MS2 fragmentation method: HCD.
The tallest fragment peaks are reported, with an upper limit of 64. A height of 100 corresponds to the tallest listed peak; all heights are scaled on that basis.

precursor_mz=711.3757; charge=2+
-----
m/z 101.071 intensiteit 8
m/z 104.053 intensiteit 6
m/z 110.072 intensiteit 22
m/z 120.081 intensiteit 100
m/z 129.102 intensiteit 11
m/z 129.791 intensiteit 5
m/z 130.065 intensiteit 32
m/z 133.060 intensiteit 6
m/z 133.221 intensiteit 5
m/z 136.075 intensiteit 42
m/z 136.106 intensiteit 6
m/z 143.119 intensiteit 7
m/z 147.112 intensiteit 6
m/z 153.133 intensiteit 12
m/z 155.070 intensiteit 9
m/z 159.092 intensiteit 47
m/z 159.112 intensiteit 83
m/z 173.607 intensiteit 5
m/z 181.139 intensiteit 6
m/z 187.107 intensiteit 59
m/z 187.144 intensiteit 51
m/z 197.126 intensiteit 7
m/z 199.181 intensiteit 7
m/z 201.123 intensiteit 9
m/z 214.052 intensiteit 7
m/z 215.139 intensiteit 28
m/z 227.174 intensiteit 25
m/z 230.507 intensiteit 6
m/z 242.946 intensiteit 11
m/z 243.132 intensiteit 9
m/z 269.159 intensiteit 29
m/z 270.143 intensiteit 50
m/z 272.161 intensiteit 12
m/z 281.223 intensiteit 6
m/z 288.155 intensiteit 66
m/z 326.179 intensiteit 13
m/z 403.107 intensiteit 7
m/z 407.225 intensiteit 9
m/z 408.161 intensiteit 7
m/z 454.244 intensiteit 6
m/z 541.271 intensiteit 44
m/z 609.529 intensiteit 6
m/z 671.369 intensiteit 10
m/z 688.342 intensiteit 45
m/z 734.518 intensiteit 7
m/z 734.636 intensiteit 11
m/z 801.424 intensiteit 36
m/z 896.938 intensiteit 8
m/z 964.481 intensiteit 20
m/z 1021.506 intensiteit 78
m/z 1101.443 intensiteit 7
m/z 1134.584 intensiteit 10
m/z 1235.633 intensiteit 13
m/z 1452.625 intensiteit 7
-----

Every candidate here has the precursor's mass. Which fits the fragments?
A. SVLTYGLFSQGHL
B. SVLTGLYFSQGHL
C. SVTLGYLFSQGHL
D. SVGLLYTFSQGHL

SVTLGYLFSQGHL, candidate C. Compare the matched b and y ions: 9 for A, 9 for B, 12 for C and 7 for D.

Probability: 0.99
Annotated peaks: y2 at 269.159, y3 at 326.179, y4 at 454.244, y5 at 541.271, y6 at 688.342, y7 at 801.424, y8 at 964.481, y9 at 1021.506, y10 at 1134.584, y11 at 1235.633, b2 at 187.107, b3 at 288.155, b3-H2O at 270.143, a2 at 159.112, int. TL-CO at 187.144, int. TL-H2O at 197.126, int. VT at 201.123, int. TL at 215.139, int. TLG at 272.161, imm(Q) at 101.071, imm(H) at 110.072, imm(F) at 120.081, imm(Y) at 136.075